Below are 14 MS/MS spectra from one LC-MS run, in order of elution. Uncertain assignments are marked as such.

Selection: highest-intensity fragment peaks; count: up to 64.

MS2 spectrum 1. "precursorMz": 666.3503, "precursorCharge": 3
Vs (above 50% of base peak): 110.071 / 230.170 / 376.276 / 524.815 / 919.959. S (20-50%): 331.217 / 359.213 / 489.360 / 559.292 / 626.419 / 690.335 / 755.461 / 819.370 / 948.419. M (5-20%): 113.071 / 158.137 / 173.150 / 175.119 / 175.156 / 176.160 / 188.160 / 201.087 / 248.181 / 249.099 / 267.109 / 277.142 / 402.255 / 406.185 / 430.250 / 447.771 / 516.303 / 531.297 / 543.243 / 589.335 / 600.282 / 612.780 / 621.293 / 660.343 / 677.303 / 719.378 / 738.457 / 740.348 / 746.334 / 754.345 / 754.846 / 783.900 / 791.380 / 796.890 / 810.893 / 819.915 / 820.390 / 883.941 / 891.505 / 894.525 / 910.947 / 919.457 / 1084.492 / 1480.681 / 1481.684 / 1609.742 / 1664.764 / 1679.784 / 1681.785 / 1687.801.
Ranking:
- (+229.16)-EAEMEEHREHIK(+229.16) via the M+1 peak, 0.99
Modified residues: a TMT 6/10/11-plex tag on the N-terminus and a TMT 6/10/11-plex tag on K12
Explained intensity: 68%
Residues whose order the peaks leave open: none
Labelled peaks: 110.071 Imm-H, 201.087 internal AE, 230.170 whole tag, 249.099 internal EH-H2O, 267.109 internal EH, 331.217 a1, 359.213 b1, 376.276 y1, 402.255 a2, 430.250 b2, 447.771 y5-NH3(2+), 489.360 y2, 516.303 y6-NH3(2+), 524.815 y6(2+), 531.297 a3, 543.243 b7(2+), 559.292 b3, 589.335 y7(2+), 612.780 b8-NH3(2+), 621.293 b8(2+), 626.419 y3, 660.343 p-NH3(3+), 677.303 b9-NH3(2+), 690.335 b4, 719.378 y9(2+), 754.345 b10(2+), 754.846 b10(2+)+i, 755.461 y4, 783.900 y10(2+), 791.380 a5, 810.893 b11(2+), 819.370 b5, 948.419 b6

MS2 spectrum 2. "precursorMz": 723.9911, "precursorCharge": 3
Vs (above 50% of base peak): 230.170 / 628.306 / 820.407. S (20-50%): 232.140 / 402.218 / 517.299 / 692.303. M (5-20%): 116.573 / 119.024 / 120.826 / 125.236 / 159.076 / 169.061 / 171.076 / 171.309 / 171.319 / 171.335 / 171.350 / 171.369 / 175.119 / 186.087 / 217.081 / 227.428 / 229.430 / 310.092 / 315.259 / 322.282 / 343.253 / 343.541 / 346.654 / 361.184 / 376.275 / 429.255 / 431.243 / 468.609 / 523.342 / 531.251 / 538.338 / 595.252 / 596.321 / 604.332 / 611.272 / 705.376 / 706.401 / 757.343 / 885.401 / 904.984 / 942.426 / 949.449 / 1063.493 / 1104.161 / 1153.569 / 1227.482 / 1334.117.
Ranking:
- [+229.1629]-IC[+71.0371]STDENTGQEPSM[+15.9949]EGR, 0.90
Labelled peaks: 116.573 y2(2+), 175.119 y1, 230.170 whole tag, 232.140 y2, 315.259 a1, 343.253 b1, 346.654 y6(2+), 361.184 y3, 517.299 b2, 531.251 y5-CH4SO, 595.252 y5, 604.332 b3, 628.306 y6-CH4SO, 692.303 y6, 705.376 b4, 757.343 y7-CH4SO, 820.407 b5, 885.401 y8-CH4SO, 942.426 y9-CH4SO, 949.449 b6, 1063.493 b7

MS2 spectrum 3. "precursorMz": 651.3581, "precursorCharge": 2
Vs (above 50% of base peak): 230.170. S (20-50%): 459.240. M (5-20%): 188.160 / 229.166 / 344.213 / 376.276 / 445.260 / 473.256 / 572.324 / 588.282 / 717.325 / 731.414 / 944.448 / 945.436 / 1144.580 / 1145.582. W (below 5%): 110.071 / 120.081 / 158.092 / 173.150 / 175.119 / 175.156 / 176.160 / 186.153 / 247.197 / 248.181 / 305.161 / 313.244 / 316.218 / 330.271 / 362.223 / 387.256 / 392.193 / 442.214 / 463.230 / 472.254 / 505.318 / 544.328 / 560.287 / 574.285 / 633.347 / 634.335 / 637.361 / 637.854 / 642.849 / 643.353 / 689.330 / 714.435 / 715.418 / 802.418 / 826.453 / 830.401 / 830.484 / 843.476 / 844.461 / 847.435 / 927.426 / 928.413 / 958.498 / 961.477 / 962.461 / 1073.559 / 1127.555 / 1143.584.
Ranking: unknown

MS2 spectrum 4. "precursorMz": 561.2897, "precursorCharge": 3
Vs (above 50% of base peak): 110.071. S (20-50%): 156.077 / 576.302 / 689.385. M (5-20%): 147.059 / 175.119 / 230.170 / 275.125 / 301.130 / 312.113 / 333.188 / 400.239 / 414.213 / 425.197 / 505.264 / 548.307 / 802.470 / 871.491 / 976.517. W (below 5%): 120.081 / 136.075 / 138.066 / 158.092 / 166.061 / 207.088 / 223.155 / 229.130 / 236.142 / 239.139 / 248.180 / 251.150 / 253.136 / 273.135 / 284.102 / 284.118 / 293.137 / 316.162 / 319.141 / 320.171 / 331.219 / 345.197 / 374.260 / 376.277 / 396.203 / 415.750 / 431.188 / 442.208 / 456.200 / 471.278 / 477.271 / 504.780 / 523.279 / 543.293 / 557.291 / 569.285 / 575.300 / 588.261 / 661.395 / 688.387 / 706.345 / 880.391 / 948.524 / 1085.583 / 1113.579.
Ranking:
- [+229.1629]-TC[+71.0371]AILC[+71.0371]HIYHH, 0.90
Labelled peaks: 110.071 Imm-H, 136.075 Imm-Y, 138.066 y1-H2O, 156.077 y1, 223.155 internal HI-CO, 230.170 whole tag, 251.150 internal HI, 273.135 internal YH-CO, 275.125 y2-H2O, 284.118 internal C[+71.0371]H-CO, 293.137 y2, 301.130 internal YH, 312.113 internal C[+71.0371]H, 331.219 b1, 414.213 internal HIY, 425.197 internal LC[+71.0371]H, 456.200 y3, 477.271 a2, 505.264 b2, 548.307 a3, 557.291 b7(2+), 569.285 y4, 576.302 b3, 588.261 internal C[+71.0371]HIY, 661.395 a4, 689.385 b4, 706.345 y5, 802.470 b5, 880.391 y6, 948.524 a6, 976.517 b6, 1085.583 a7, 1113.579 b7

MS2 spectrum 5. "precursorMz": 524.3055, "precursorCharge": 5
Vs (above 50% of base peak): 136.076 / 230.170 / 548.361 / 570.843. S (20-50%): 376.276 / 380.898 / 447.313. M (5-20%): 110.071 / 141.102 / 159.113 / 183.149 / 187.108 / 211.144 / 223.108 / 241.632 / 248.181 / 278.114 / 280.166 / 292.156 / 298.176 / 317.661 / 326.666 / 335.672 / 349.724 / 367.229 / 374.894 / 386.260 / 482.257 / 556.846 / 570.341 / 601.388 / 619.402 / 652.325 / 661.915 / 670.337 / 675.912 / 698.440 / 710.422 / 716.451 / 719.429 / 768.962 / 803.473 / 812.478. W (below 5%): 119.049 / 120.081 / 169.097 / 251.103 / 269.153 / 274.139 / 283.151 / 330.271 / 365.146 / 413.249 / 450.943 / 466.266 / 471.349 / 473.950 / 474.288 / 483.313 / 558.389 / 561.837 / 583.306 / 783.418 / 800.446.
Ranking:
- (+229.16)-HDTSLK(+229.16)PISVSYNPATAK(+229.16) via the M+1 peak, 0.95
Modified residues: a TMT 6/10/11-plex tag on the N-terminus, a TMT 6/10/11-plex tag on K6 and a TMT 6/10/11-plex tag on K18
Explained intensity: 88%
Residues whose order the peaks leave open: Y12-N13
Labelled peaks: 110.071 Imm-H, 136.076 Imm-Y, 141.102 internal PA-CO, 159.113 internal SV-CO, 169.097 internal PA, 183.149 internal PI-CO, 187.108 internal SV, 211.144 internal PI, 223.108 internal SY-CO, 230.170 whole tag, 241.632 b2(2+), 251.103 internal SY, 274.139 internal SVS, 278.114 internal YN, 280.166 internal PIS-H2O, 283.151 b3-H2O(2+), 292.156 b3(2+), 298.176 internal PIS, 326.666 b4-H2O(2+), 335.672 b4(2+), 349.724 y5-H2O(2+), 365.146 internal SYN, 367.229 b1, 376.276 y1, 380.898 b6(3+), 413.249 b7(3+), 447.313 y2, 450.943 b8(3+), 471.349 internal LK(+229.16), 482.257 b2, 548.361 y3, 561.837 b6-H2O(2+), 570.843 b6(2+), 583.306 b3, 601.388 y4-H2O, 619.402 y4, 652.325 b4-H2O, 670.337 b4, 675.912 b8(2+), 698.440 y5-H2O, 710.422 b9-H2O(2+), 716.451 y5, 719.429 b9(2+), 768.962 b10(2+), 783.418 b5, 803.473 b11-H2O(2+), 812.478 b11(2+)

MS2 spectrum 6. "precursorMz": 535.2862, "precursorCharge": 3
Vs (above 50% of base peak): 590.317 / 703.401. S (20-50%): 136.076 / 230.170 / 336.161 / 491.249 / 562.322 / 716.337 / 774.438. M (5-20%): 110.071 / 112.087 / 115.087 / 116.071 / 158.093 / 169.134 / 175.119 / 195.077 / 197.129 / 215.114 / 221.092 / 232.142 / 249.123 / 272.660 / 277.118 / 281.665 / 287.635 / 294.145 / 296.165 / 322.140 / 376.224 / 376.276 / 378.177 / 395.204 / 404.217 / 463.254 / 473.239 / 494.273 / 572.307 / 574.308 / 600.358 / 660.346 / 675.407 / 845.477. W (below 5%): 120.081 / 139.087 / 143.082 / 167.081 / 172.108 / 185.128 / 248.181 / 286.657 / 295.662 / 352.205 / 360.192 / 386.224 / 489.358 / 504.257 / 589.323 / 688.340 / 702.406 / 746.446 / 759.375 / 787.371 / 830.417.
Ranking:
- [+229.1629]-C[+71.0371]SVLAAAN[-17.0265]PVYGR, 0.40
Labelled peaks: 112.087 Imm-R-NH3, 115.087 internal AA-CO, 136.076 Imm-Y, 143.082 internal AA, 158.093 y1-NH3, 167.081 internal N[-17.0265]P-CO, 169.134 internal PV-CO, 175.119 y1, 185.128 internal LA, 195.077 internal N[-17.0265]P, 197.129 internal PV, 215.114 y2-NH3, 221.092 internal YG, 230.170 whole tag, 232.142 y2, 294.145 internal N[-17.0265]PV, 296.165 y5(2+), 336.161 y6-NH3(2+), 360.192 internal PVY, 376.224 a1, 378.177 y3-NH3, 395.204 y3, 404.217 b1, 463.254 a2, 473.239 b2-H2O, 491.249 b2, 494.273 y4, 562.322 a3, 572.307 b3-H2O, 590.317 b3, 675.407 a4, 688.340 y6, 703.401 b4, 746.446 a5, 759.375 y7, 774.438 b5, 830.417 y8, 845.477 b6

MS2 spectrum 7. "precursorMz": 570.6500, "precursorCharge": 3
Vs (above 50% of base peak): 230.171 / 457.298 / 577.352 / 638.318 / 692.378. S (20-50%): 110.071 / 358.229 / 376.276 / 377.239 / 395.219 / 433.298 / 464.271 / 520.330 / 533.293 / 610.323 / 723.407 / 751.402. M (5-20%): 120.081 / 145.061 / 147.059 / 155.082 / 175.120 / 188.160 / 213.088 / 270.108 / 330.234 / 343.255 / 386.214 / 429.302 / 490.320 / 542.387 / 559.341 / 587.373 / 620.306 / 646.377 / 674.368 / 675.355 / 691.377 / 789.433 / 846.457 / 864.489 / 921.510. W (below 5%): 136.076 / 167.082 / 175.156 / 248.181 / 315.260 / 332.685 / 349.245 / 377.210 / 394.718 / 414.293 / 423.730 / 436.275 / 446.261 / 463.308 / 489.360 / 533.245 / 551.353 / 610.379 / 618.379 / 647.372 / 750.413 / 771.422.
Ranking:
- [+229.1629]-FSC[+71.0371]IIGPN[+0.9840]GSGK[+229.1629], 0.90
Labelled peaks: 120.081 Imm-F, 145.061 internal GS, 155.082 internal GP, 213.088 internal PN[+0.9840], 230.171 whole tag, 270.108 internal GPN[+0.9840], 349.245 a1, 376.276 y1, 377.239 b1, 386.214 y6-H2O(2+), 395.219 y6(2+), 423.730 y7(2+), 433.298 y2, 436.275 a2, 446.261 b2-H2O, 464.271 b2, 520.330 y3, 559.341 y4-H2O, 577.352 y4, 610.323 a3, 620.306 b3-H2O, 638.318 b3, 674.368 y5-H2O, 675.355 y5-NH3, 692.378 y5, 723.407 a4, 751.402 b4, 771.422 y6-H2O, 789.433 y6, 846.457 y7, 864.489 b5, 921.510 b6

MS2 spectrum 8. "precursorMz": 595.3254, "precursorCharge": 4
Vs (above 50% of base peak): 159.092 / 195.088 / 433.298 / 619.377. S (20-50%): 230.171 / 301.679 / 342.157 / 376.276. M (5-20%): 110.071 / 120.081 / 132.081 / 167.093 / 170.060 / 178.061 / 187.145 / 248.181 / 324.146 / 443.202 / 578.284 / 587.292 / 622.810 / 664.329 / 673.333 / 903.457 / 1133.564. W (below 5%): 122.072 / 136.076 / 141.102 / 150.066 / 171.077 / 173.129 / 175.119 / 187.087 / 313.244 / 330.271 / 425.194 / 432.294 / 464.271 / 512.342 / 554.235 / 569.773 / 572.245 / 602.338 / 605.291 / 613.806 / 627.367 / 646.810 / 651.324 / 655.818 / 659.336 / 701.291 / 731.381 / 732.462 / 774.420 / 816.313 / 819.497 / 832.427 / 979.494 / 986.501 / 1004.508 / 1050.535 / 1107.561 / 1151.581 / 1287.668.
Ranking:
- GHFTEEDK(+229.16)ATITSLWGK(+229.16), 0.99
Modified residues: a TMT 6/10/11-plex tag on K8 and a TMT 6/10/11-plex tag on K17
Precursor error: +1.7 ppm
Explained intensity: 77%
Residues whose order the peaks leave open: I11-T12
Labelled peaks: 110.071 Imm-H, 120.081 Imm-F, 159.092 Imm-W, 167.093 a2, 195.088 b2, 230.171 whole tag, 301.679 y3-NH3(2+), 324.146 b3-H2O, 342.157 b3, 376.276 y1, 425.194 b4-H2O, 433.298 y2, 443.202 b4, 554.235 b5-H2O, 572.245 b5, 578.284 b8-H2O(2+), 587.292 b8(2+), 602.338 internal EDK(+229.16), 613.806 b9-H2O(2+), 619.377 y3, 622.810 b9(2+), 664.329 b10-H2O(2+), 673.333 b10(2+), 701.291 b6, 731.381 internal EEDK(+229.16), 732.462 y4, 774.420 y16(3+), 816.313 b7, 819.497 y5

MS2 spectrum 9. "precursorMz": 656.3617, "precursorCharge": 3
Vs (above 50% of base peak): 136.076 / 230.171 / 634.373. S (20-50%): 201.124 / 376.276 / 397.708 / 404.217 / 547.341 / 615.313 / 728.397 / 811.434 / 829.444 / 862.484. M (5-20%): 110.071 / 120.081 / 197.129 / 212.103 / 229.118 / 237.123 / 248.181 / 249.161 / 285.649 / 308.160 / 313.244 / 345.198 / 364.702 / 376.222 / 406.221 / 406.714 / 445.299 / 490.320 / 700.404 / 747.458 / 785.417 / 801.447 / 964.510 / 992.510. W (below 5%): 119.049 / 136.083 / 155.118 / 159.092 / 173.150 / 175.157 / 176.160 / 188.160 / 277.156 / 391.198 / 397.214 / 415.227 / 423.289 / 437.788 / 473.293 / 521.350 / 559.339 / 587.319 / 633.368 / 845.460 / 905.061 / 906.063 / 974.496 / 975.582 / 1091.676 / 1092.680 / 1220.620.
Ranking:
- [+229.1629]-C[+71.0371]PNLTYLN[+0.9840]LSGNK[+229.1629], 0.90
Labelled peaks: 136.076 Imm-Y, 201.124 internal LS, 212.103 internal PN, 229.118 internal LN[+0.9840], 230.171 whole tag, 249.161 internal YL-CO, 277.156 internal YL, 376.222 a1, 376.276 y1, 404.217 b1, 473.293 y2-NH3, 490.320 y2, 547.341 y3, 587.319 a3, 615.313 b3, 634.373 y4, 700.404 a4, 728.397 b4, 747.458 y5, 801.447 a5, 811.434 b5-H2O, 829.444 b5, 845.460 y6-NH3, 862.484 y6, 964.510 a6, 974.496 b6-H2O, 992.510 b6, 1220.620 b8

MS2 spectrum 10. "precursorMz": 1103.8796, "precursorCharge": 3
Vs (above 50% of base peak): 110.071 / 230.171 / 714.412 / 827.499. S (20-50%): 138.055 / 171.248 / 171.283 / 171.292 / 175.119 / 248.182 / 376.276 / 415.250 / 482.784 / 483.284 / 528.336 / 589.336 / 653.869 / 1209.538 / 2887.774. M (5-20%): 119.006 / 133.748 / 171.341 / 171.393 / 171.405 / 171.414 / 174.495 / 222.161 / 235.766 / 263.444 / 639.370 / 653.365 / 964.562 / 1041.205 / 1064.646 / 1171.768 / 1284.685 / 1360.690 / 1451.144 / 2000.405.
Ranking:
- [+229.1629]-NALWLHVNQLSQQC[+71.0371]VTSDEM[+15.9949]YEQVR via the M+2 peak, 0.90
Labelled peaks: 110.071 Imm-H, 175.119 y1, 230.171 whole tag, 415.250 b2, 482.784 b6(2+), 483.284 b6(2+)+i, 528.336 b3, 589.336 b8(2+), 653.365 b9(2+), 653.869 b9(2+)+i, 714.412 b4, 827.499 b5, 964.562 b6, 1209.538 y10-CH4SO

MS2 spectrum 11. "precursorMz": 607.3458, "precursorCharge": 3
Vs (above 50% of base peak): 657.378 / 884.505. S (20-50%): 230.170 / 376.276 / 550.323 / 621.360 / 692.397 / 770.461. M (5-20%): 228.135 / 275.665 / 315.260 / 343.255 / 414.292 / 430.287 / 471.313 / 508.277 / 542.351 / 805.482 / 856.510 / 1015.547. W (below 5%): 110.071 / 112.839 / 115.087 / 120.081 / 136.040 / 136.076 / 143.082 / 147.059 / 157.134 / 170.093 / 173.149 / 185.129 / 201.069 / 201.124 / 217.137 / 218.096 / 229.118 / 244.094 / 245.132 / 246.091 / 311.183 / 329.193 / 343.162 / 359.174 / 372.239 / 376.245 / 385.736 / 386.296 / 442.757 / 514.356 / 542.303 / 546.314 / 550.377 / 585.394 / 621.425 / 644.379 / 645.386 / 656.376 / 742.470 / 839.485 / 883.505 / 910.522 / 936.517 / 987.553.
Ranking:
- [+229.1629]-IAGADINMLAAC[+71.0371]K[+229.1629], 0.90
Labelled peaks: 115.087 internal AA-CO, 143.082 internal AA, 157.134 internal LA-CO, 185.129 internal LA, 201.124 internal DI-CO, 217.137 internal ML-CO, 218.096 internal NM-CO, 228.135 internal IN, 229.118 internal DI, 230.170 whole tag, 244.094 internal GAD, 245.132 internal ML, 246.091 internal NM, 275.665 y2(2+), 311.183 y3(2+), 315.260 a1, 343.162 internal DIN, 343.255 b1, 359.174 internal INM, 376.276 y1, 386.296 a2, 414.292 b2, 471.313 b3, 514.356 a4, 542.351 b4, 550.323 y2, 621.360 y3, 657.378 b5, 692.397 y4, 742.470 a6, 770.461 b6, 805.482 y5, 856.510 a7, 884.505 b7, 936.517 y6, 987.553 a8, 1015.547 b8

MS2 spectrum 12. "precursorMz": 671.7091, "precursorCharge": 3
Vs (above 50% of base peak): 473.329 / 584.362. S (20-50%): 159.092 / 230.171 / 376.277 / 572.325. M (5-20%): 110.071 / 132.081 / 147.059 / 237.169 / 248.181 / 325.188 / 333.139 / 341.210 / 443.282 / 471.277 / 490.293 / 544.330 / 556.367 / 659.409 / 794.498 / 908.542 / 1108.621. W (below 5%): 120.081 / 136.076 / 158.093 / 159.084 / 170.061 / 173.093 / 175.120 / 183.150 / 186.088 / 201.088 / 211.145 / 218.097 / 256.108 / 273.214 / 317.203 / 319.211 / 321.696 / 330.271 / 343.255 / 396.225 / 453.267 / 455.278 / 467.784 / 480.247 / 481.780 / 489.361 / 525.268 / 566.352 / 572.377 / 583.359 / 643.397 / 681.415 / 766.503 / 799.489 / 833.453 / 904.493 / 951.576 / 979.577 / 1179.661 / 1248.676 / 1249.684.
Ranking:
- [+229.1629]-PGSLPLNAEAC[+71.0371]WPK[+229.1629] via the M+1 peak, 0.90
Labelled peaks: 158.093 internal NA-CO, 159.092 Imm-W, 173.093 internal AE-CO, 183.150 internal LP-CO, 186.088 internal NA, 201.088 internal AE, 211.145 internal LP, 230.171 whole tag, 237.169 y2(2+), 321.696 y3-NH3(2+), 325.188 internal PLN, 376.277 y1, 396.225 internal PLNA, 443.282 a3, 453.267 b3-H2O, 471.277 b3, 473.329 y2, 525.268 internal PLNAE, 556.367 a4, 566.352 b4-H2O, 584.362 b4, 659.409 y3, 681.415 b5, 766.503 a6, 794.498 b6, 833.453 y4, 904.493 y5, 908.542 b7, 979.577 b8, 1108.621 b9, 1179.661 b10

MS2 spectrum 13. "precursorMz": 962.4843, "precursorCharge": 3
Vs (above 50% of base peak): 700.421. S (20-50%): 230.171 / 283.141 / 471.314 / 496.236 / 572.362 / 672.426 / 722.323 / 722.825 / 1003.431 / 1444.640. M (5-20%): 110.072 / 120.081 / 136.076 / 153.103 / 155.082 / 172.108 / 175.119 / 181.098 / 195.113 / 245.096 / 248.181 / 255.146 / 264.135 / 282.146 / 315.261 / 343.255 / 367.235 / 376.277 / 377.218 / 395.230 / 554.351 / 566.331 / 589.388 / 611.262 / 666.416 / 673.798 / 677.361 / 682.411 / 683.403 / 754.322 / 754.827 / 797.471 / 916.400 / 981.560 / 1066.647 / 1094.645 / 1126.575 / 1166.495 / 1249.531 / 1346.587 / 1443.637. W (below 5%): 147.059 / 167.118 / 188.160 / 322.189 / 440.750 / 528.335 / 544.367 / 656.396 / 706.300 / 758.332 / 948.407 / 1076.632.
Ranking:
- [+229.1629]-LQTQPPSLPGQPPM[+15.9949]YSGTFDC[+71.0371]FR via the M+2 peak, 0.85
Labelled peaks: 120.081 Imm-F, 136.076 Imm-Y, 155.082 internal PG, 167.118 internal PP-CO, 175.119 y1, 195.113 internal PP, 230.171 whole tag, 245.096 internal PM[+15.9949], 264.135 internal PPS-H2O, 282.146 internal PPS, 283.141 internal PGQ, 315.261 a1, 322.189 y2, 343.255 b1, 395.230 internal PPSL, 471.314 b2, 496.236 y3, 544.367 a3, 554.351 b3-H2O, 572.362 b3, 611.262 y4, 672.426 a4, 682.411 b4-H2O, 700.421 b4, 722.323 y12-CH4SO(2+), 722.825 y12-CH4SO(2+)+i, 754.322 y12(2+), 754.827 y12(2+)+i, 758.332 y5, 797.471 b5, 916.400 y7, 981.560 b7, 1003.431 y8, 1066.647 a8, 1076.632 b8-H2O, 1094.645 b8, 1166.495 y9, 1249.531 y10-CH4SO, 1346.587 y11-CH4SO, 1443.637 y12-CH4SO, 1444.640 y12-CH4SO+i

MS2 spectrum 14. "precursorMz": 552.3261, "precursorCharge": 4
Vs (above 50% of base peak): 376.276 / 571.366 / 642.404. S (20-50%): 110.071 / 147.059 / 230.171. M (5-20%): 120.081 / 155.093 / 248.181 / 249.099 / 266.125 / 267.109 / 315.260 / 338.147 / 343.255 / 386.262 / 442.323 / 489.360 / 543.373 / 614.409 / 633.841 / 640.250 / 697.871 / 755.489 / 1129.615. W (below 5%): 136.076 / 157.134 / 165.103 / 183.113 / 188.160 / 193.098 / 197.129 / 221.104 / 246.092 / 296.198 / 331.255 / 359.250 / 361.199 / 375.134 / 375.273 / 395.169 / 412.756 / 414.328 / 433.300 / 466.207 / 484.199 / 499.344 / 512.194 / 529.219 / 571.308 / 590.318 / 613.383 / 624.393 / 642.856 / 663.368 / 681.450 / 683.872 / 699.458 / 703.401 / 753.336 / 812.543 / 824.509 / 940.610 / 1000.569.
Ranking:
- [+229.1629]-LVEALC[+71.0371]AEHQIN[-17.0265]LIK[+229.1629], 0.40
Labelled peaks: 110.071 Imm-H, 230.171 whole tag, 246.092 internal C[+71.0371]A, 249.099 internal EH-H2O, 266.125 internal HQ, 267.109 internal EH, 315.260 a1, 338.147 internal AEH, 343.255 b1, 359.250 y1-NH3, 375.134 internal C[+71.0371]AE, 376.276 y1, 395.169 internal EHQ, 414.328 a2, 442.323 b2, 466.207 internal AEHQ, 489.360 y2, 512.194 internal C[+71.0371]AEH, 543.373 a3, 571.366 b3, 614.409 a4, 624.393 b4-H2O, 633.841 b9(2+), 642.404 b4, 681.450 y4-H2O, 697.871 b10(2+), 699.458 y4, 755.489 b5, 812.543 y5, 940.610 y6, 1000.569 b7, 1129.615 b8

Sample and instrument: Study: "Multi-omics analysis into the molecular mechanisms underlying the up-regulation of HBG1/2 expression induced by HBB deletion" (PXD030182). Biological source: Homo sapiens. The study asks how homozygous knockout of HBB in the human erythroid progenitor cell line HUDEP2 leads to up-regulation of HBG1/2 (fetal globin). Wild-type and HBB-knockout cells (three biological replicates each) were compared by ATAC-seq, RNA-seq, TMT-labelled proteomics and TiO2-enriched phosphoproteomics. Sample details: strain: HUDEP2; material: cells; mixed conditions: wild type and HBB knockout. The peptides result from digestion with trypsin. MS/MS on LTQ Orbitrap, fragmentation by HCD.